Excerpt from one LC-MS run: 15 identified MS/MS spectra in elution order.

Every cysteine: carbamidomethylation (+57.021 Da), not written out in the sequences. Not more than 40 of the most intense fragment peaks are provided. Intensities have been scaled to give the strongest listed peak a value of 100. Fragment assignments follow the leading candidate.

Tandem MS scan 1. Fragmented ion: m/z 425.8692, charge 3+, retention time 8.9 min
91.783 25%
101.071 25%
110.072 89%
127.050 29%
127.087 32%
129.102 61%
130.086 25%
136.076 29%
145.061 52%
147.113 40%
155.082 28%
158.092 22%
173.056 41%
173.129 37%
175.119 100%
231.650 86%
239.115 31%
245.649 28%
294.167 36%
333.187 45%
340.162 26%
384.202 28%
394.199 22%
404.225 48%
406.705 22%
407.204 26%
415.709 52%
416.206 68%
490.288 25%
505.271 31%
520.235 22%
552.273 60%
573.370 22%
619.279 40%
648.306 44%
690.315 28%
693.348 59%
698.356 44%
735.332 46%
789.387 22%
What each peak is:
y1	175.119
y3	333.187
y4	404.225
y5	505.271
y7	693.348
y8(2+)	415.709
y11(2+)	552.273
b2	173.056
y1-NH3	158.092
y8-H2O(2+)	406.705
a2	145.061
H immonium	110.072
Proposed sequence: DGSSVHSTTASAR
Probability: 99%
Mass error: +0.5 ppm
Protein's organism: Mus musculus

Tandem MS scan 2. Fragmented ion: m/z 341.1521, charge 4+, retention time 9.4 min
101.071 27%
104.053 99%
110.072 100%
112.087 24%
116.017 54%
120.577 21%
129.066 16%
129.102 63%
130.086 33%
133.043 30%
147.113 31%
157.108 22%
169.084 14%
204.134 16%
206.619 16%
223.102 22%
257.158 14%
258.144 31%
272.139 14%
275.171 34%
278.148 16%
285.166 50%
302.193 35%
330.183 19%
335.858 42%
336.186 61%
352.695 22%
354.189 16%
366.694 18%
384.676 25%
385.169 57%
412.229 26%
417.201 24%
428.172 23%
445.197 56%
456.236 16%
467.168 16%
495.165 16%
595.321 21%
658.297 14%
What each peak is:
y1	147.113
y2	275.171
y3	412.229
y3(2+)	206.619
y4(2+)	272.139
y5	658.297
b2	285.166
b3	445.197
b3(2+)	223.102
y1-H2O	129.102
y1-NH3	130.086
y2-H2O	257.158
y2-NH3	258.144
y6-H2O(2+)	384.676
y6-NH3(2+)	385.169
b3-NH3	428.172
b7-NH3(2+)	467.168
a3	417.201
Q immonium	101.071
M immonium	104.053
H immonium	110.072
R-NH3 immonium	112.087
C(cam) immonium	133.043
Proposed sequence: RQCMQDMHQK
Probability: 99%
Mass error: -0.4 ppm
Protein's organism: Mus musculus

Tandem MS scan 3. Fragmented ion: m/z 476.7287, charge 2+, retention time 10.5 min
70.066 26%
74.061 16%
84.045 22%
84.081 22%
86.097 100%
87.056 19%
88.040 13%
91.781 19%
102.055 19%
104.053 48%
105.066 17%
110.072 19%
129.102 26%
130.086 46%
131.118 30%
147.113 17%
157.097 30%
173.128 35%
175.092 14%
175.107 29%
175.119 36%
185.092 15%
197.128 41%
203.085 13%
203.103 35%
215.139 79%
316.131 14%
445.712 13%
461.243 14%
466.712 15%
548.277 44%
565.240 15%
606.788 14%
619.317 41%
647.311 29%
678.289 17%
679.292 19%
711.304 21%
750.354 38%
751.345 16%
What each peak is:
y1	175.119
y4	461.243
y5	548.277
y6	619.317
y7	750.354
b2	203.103
b2-H2O	185.092
b3-H2O	316.131
a1	74.061
a2	175.107
Q-NH3 immonium	84.045
M immonium	104.053
Proposed sequence: TTMASSAQR
Probability: 99%
Mass error: -1.6 ppm
Protein's organism: Mus musculus

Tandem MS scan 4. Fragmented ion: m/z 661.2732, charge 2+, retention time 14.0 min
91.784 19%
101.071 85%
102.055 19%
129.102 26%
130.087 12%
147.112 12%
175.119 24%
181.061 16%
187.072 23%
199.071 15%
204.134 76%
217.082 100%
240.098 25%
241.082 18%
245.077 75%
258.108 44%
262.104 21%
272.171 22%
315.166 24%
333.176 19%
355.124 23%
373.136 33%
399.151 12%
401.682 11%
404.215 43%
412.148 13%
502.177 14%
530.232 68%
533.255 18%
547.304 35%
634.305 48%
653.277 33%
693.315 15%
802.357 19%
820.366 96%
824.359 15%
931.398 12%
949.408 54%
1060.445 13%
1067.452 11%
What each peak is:
y1	147.112
y2	204.134
y3	333.176
y4	404.215
y5	533.255
y6	634.305
y8	820.366
y9	949.408
b2	245.077
b3	373.136
b4	502.177
y1-H2O	129.102
y1-NH3	130.087
y3-H2O	315.166
y8-H2O	802.357
y8-H2O(2+)	401.682
y9-H2O	931.398
y10-NH3	1060.445
y10-H2O(2+)	530.232
b3-H2O	355.124
a2	217.082
internal EG	187.072
internal EQ-H2O	240.098
internal EQ	258.108
Q immonium	101.071
E immonium	102.055
Proposed sequence: DEQEGETEAEGK
Probability: 99%
Mass error: +0.1 ppm
Protein's organism: Mus musculus

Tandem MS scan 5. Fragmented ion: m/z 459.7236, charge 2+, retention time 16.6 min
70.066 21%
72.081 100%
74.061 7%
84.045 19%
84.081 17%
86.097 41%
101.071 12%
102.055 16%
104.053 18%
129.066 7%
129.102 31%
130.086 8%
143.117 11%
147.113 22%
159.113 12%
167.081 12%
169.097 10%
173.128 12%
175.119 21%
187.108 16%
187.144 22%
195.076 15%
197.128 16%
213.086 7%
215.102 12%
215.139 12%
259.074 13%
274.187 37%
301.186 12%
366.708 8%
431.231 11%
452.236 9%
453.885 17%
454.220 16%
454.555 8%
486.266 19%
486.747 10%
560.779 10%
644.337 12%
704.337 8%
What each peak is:
y1	147.113
y6	704.337
b2	215.102
y1-H2O	129.102
y1-NH3	130.086
a2	187.108
V immonium	72.081
E-H2O immonium	84.045
K-NH3 immonium	84.081
E immonium	102.055
Proposed sequence: VDEEAVEK
Probability: 90%
Mass error: -1.7 ppm
Protein's organism: Mus musculus

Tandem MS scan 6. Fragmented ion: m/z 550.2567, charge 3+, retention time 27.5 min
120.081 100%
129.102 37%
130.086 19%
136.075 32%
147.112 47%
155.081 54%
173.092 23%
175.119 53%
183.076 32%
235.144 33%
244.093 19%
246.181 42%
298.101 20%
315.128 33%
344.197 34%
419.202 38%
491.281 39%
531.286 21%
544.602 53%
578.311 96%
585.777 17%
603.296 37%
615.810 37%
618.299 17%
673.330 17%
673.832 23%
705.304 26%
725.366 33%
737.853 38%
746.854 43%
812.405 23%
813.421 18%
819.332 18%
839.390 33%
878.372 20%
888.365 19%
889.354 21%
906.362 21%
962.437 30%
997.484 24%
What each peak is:
y1	147.112
y2	246.181
y5	491.281
y6	578.311
y8	812.405
y10	997.484
y12(2+)	603.296
y1-H2O	129.102
y1-NH3	130.086
b2-H2O	183.076
b3-H2O	298.101
b8-H2O	819.332
b9-H2O	906.362
a2	173.092
internal DQ	244.093
internal ADQ	315.128
F immonium	120.081
Proposed sequence: EADQAHGQSFSSSAVK
Probability: 90%
Mass error: -0.4 ppm
Protein's organism: Mus musculus

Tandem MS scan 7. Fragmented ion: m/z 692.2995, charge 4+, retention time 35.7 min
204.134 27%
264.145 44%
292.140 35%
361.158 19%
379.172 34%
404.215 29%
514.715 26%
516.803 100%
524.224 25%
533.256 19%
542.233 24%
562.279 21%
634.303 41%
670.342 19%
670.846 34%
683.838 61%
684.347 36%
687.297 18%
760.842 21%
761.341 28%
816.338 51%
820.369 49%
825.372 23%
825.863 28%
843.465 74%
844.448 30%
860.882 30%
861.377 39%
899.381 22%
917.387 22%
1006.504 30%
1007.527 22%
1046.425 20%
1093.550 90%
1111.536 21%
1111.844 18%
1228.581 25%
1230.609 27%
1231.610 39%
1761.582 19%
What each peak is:
y2	204.134
y4	404.215
y5	533.256
y6	634.303
y8	820.369
y14(2+)	760.842
y15(2+)	825.372
y16(2+)	860.882
b6	687.297
b7	816.338
b8	917.387
b9	1046.425
b8-H2O	899.381
b9-H2O(2+)	514.715
y14(2+) M+1	761.341
y16(2+) M+1	861.377
Proposed sequence: KDEQEGETEAEGKEEQEGETEAEGK
Probability: 90%
Mass error: +1.9 ppm
Protein's organism: Mus musculus

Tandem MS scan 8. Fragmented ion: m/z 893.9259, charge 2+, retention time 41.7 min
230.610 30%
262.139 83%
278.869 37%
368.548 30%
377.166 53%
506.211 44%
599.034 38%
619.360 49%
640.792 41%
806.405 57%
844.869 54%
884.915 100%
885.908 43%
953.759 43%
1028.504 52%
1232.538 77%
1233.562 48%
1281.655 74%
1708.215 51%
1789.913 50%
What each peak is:
y2	262.139
y3	377.166
y4	506.211
y11	1232.538
precursor-H2O(2+)	884.915
Proposed sequence: ELAQIAGRPTEDEDDK
Probability: 90%
Mass error: -0.5 ppm
Protein's organism: Mus musculus

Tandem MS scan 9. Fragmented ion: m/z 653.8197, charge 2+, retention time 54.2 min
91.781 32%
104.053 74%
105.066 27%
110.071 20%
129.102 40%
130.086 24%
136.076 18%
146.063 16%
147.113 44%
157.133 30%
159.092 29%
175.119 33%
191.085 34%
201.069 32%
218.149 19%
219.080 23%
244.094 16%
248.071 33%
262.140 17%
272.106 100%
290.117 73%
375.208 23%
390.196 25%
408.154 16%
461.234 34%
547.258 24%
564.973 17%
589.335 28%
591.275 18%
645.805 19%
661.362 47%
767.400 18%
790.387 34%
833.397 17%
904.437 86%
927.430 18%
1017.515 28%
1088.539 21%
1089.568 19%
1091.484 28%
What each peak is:
y1	147.113
y2	262.140
y3	390.196
y4	461.234
y6	661.362
y7	790.387
y8	904.437
y9	1017.515
y10	1088.539
b2	219.080
b3	290.117
y1-H2O	129.102
y1-NH3	130.086
b2-H2O	201.069
b3-H2O	272.106
a2	191.085
internal NE	244.094
M immonium	104.053
Proposed sequence: MSALNESLAQDK
Probability: 99%
Mass error: +1.1 ppm
Protein's organism: Mus musculus

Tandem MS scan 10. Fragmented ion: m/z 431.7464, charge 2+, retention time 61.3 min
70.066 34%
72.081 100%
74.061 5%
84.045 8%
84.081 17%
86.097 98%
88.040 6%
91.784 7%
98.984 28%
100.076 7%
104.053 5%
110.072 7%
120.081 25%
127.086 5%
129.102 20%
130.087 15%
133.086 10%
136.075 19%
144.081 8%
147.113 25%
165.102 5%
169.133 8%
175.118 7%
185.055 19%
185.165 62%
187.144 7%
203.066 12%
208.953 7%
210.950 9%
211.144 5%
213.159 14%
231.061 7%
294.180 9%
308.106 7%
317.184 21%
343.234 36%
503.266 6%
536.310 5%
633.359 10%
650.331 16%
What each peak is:
y1	147.113
y3	343.234
y4	503.266
y5	650.331
b2	213.159
y1-H2O	129.102
y1-NH3	130.087
a2	185.165
internal FC	308.106
P immonium	70.066
V immonium	72.081
K-NH3 immonium	84.081
L/I immonium	86.097
F immonium	120.081
Proposed sequence: VLFCPVK
Probability: 99%
Mass error: +0.0 ppm
Protein's organism: Mus musculus

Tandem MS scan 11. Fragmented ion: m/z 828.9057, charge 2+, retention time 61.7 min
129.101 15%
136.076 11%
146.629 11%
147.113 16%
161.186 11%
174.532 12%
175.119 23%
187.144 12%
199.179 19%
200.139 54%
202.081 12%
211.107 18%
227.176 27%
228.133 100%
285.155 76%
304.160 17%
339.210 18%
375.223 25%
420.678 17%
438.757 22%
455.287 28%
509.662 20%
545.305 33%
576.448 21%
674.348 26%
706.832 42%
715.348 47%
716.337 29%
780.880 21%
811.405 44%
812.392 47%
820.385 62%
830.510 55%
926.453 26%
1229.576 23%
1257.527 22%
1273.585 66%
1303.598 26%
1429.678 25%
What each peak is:
y1	175.119
y2	304.160
y4	545.305
y5	674.348
y6	811.405
y10	1273.585
y12	1429.678
y12(2+)	715.348
b2	228.133
b3	285.155
y12-NH3(2+)	706.832
b2-NH3	211.107
a2	200.139
precursor-NH3(2+)	820.385
internal SN	202.081
Proposed sequence: NLGVSNFNHEQLER
Probability: 99%
Mass error: -2.9 ppm

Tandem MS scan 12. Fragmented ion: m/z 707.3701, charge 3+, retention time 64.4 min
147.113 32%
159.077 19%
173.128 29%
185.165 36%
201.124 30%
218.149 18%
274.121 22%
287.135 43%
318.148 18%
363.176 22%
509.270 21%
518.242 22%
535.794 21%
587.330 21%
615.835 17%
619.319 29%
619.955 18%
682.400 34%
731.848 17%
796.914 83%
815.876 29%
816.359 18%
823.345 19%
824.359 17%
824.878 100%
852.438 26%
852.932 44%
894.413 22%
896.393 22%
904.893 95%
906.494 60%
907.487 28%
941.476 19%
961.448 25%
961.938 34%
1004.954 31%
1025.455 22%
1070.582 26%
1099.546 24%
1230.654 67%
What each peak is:
y5	619.319
y11	1230.654
y11(2+)	615.835
y15(2+)	796.914
b2	159.077
b3	287.135
y16-NH3(2+)	852.438
internal HPQ	363.176
y16-NH3(2+) M+1	852.932
Proposed sequence: TGQLQPAGHPQSSVLPSYPR
Probability: 90%
Mass error: +3.5 ppm
Protein's organism: Mus musculus

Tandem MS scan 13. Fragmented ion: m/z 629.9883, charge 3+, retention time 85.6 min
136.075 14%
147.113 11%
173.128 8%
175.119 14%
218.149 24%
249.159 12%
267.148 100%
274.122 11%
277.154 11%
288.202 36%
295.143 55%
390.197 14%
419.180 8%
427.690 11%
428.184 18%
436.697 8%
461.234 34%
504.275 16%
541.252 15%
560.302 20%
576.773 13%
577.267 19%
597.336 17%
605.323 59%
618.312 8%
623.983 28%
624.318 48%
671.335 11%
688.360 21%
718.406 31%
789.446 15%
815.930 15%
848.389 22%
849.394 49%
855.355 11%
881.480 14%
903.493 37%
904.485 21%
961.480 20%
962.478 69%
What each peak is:
y1	175.119
y2	288.202
y4	504.275
y5	605.323
y6	718.406
y7	789.446
y8	903.493
y14(2+)	815.930
b7(2+)	436.697
b7-NH3	855.355
b7-H2O(2+)	427.690
b7-NH3(2+)	428.184
b9-H2O(2+)	541.252
b10-H2O(2+)	576.773
b10-NH3(2+)	577.267
precursor-H2O(3+)	623.983
precursor-NH3(3+)	624.318
Proposed sequence: QEQDRNTLNALTSELR
Probability: 99%
Mass error: -0.8 ppm
Protein's organism: Mus musculus

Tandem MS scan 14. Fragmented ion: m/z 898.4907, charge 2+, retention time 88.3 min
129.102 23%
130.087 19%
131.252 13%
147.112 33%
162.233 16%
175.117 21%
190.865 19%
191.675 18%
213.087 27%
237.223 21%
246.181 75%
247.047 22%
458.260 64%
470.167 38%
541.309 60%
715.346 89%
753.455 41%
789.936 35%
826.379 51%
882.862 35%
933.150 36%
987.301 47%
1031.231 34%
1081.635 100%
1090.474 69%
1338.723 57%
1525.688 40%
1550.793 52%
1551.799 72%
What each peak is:
y1	147.112
y2	246.181
y4	458.260
y6	715.346
b5	541.309
b7	753.455
b10	1081.635
b12	1338.723
b14	1550.793
y1-H2O	129.102
y1-NH3	130.087
y7-NH3	826.379
internal PD	213.087
internal PCPD	470.167
b14 M+1	1551.799
Proposed sequence: VRLGDVISIQPCPDVK
Probability: 90%
Mass error: +0.4 ppm
Protein's organism: Mus musculus

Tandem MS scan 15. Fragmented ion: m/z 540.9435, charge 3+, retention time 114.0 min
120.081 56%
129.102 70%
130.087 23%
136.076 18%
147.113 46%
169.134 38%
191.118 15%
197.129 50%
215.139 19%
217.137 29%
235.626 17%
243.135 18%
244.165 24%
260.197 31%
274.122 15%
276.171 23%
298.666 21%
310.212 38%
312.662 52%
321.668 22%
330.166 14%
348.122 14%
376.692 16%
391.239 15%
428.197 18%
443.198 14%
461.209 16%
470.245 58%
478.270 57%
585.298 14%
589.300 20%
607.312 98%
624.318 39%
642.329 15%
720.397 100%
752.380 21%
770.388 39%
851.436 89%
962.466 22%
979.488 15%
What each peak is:
y1	147.113
y4	478.270
y5	607.312
y6	720.397
b2	243.135
b3	330.166
y1-H2O	129.102
y1-NH3	130.087
a2	215.139
internal ELM(+15.99)A	461.209
Proposed sequence: ELSNAKEELELM(+15.99)AK
Probability: 99%
Mass error: +0.6 ppm
Protein's organism: Mus musculus
Probable co-eluting peptide: PVICATQMLESMIK/3 at m/z 540.94, with b2 197.129, y2 260.197, b3 310.212, y3 391.239, b4 470.245, b6 642.329, b7 770.388, y7 851.436, y8 979.488

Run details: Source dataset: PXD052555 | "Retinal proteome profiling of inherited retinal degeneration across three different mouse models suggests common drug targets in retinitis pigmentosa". organism=Mus musculus. Frozen retinas ground in liquid nitrogen, lysed in SDC buffer, reduced with TCEP, alkylated with chloroacetamide, digested with Lys-C and trypsin, desalted on C18; label-free DDA LC-MS/MS on Q Exactive, MaxQuant/MaxLFQ quantification. Sample details: material: retina; genotype: wild type; health: healthy; time: postnatal day 38; setting: dark rearing to postnatal day 28, then cyclic light rearing for 9 days; sex: female. The protein sample was treated with trypsin for digestion. The fragmentation method was HCD, and the measurements were made on Q Exactive.